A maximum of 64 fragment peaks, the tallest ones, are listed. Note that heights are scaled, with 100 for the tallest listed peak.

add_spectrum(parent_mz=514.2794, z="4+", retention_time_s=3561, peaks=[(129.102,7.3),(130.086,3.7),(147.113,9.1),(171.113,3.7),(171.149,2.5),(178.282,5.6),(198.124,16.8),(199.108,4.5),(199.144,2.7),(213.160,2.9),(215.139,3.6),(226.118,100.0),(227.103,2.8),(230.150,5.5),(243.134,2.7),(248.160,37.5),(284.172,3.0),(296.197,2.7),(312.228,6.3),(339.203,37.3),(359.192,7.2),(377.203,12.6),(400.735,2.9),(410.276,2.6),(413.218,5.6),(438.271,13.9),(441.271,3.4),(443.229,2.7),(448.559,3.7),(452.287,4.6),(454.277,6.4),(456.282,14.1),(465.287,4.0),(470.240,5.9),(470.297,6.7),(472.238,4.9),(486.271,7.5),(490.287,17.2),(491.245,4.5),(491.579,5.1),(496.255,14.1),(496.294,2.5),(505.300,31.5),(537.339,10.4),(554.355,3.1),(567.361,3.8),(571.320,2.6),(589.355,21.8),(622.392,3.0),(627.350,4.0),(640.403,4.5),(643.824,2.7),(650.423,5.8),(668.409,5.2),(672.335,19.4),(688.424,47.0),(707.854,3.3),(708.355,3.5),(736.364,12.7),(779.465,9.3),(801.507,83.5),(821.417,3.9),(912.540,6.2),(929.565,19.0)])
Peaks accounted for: y1-H2O (129.10); y1-NH3 (130.09); y1 (147.11); b2 (215.14); y2 (284.17); b3-H2O (296.20); y12+++ (448.56); b5-H2O (452.29); y4 (454.28); b5 (470.30); y13+++ (472.24); y14+++ (491.25); y14+++ iso1 (491.58); y5 (567.36); b7-H2O (622.39); b7 (640.40); y11++ (643.82); y6 (668.41); y12++ (672.34); y13++ (707.85); y13++ iso1 (708.36); y14++ (736.36); y16++ (821.42)
Leading candidate: ITVVGLGAGDM(ox)DQLTIGIHK (almost certain, 99%)
Mods: oxidation on M11 | Theoretical neutral mass: 2053.0878 Da | Matched intensity: 18% | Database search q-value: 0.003 | Residues whose order the peaks leave open: I1-T2, D10-L14, G17-I18

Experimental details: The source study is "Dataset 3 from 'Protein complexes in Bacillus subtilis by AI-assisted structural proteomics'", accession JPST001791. The sample was obtained from Bacillus subtilis subsp. subtilis str. 168. Recorded for this sample: strain: 168; material: cells, soluble proteome; treatment: in-cell crosslinking with DSSO; extract: crosslinked peptides enriched by cation exchange and size exclusion chromatography. Cleavage enzyme: trypsin. The experiment used Orbitrap Fusion Lumos as its mass spectrometer.